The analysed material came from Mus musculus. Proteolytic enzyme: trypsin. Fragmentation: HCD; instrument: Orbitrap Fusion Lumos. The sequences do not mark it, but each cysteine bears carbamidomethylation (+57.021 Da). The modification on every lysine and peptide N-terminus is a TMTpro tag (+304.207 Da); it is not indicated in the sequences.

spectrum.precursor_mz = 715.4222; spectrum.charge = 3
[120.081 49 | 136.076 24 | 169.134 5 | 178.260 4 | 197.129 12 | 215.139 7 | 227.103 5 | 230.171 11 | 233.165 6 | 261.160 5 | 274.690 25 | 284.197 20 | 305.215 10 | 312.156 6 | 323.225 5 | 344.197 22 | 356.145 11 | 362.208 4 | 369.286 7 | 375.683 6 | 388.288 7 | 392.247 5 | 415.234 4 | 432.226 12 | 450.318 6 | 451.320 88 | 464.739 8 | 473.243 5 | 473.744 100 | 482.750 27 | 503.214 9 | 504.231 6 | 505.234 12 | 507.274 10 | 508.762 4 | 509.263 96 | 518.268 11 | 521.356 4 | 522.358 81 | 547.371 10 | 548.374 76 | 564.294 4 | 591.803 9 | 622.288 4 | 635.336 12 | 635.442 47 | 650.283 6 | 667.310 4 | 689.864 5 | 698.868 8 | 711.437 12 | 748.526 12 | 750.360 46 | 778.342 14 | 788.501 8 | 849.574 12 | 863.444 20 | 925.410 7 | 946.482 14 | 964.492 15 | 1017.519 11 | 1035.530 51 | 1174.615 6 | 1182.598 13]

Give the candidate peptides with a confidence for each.
SN[Deamidated]GADLTAFLTLLAK 99%

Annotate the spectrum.
immonium F	120.08
int. LT-H2O	197.13
int. LT	215.14
int. FL-CO	233.17
int. FL	261.16
cleaved tag	305.22
int. FLT-H2O	344.20
int. FLT	362.21
b1+	392.25
y1+	451.32
b2+	507.27
y2+	522.36
b3+	564.29
b4+	635.34
y3+	635.44
y4+	748.53
b5+	750.36
y5+	849.57
b6+	863.44
b7-H2O+	946.48
b7+	964.49
b8-H2O+	1017.52
b8+	1035.53
b9+	1182.60